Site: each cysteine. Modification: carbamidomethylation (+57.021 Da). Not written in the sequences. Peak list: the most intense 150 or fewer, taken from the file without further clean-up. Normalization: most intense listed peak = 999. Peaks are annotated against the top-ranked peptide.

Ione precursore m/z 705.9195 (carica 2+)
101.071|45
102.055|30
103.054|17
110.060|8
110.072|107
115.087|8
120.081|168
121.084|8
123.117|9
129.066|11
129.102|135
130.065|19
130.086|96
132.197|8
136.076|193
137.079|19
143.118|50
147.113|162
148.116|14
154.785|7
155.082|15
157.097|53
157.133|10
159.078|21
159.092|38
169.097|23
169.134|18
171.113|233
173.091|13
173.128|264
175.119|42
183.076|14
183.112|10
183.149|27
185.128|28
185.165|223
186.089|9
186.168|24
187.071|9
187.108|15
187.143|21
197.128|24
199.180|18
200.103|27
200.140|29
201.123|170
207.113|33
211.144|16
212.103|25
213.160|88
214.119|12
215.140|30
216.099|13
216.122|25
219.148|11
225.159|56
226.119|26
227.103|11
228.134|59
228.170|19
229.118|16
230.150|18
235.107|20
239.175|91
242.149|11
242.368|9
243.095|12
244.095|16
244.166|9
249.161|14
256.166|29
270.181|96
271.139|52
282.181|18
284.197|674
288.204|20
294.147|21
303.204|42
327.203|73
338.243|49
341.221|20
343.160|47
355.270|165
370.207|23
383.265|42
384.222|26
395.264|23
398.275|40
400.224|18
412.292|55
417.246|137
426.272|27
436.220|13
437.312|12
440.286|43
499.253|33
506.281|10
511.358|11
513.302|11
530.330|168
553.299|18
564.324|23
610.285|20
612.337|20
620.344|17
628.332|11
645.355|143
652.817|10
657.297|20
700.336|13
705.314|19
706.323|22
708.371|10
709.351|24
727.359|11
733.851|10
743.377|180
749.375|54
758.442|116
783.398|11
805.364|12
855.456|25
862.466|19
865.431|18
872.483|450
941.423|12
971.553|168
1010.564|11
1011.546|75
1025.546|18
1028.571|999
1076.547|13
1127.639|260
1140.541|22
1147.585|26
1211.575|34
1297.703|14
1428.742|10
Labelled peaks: 147.113 -> y1, 303.204 -> y3, 417.246 -> y4, 530.330 -> y5, 645.355 -> y6, 758.442 -> y7, 872.483 -> y8, 971.553 -> y9, 1028.571 -> y10, 1127.639 -> y11, 564.324 -> y11²⁺, 171.113 -> b2, 284.197 -> b3, 383.265 -> b4, 440.286 -> b5, 129.102 -> y1-H2O, 130.086 -> y1-NH3, 228.170 -> y2-H2O, 513.302 -> y5-NH3, 628.332 -> y6-NH3, 855.456 -> y8-NH3, 1010.564 -> y10-H2O, 1011.546 -> y10-NH3, 506.281 -> y10-NH3²⁺, 143.118 -> a2, 355.270 -> a4, 412.292 -> a5, 157.097 -> int(VG), 185.165 -> int(LV-CO), 200.140 -> int(NL-CO), 201.123 -> int(LD-CO), 213.160 -> int(LV), 214.119 -> int(VN), 228.134 -> int(NL), 229.118 -> int(LD), 256.166 -> int(VGV), 270.181 -> int(GLV), 271.139 -> int(GVN), 327.203 -> int(VNL), 343.160 -> int(NLD), 370.207 -> int(VGVN), 384.222 -> int(GVNL), 148.116 -> y1 M+1, 186.168 -> int(LV-CO) M+1
Leading candidate: LGLVGVNLDLNGVK (high)
Chemical formula: C63H111N17O19 | Intensity explained: 66% | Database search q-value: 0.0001 | Source protein: ATP-citrate synthase isoform X1 (aclya, A0AC58ILN4) | Position in protein: 69-82 | Order not shown by the fragments: L1-G2, G12-V13

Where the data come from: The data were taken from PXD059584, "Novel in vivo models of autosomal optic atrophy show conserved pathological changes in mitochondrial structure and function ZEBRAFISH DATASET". Organism: Danio rerio. Proteolysis: trypsin. Data were collected on Q Exactive. Processing: isotope clusters collapsed and converted to charge 1; other peaks left as measured.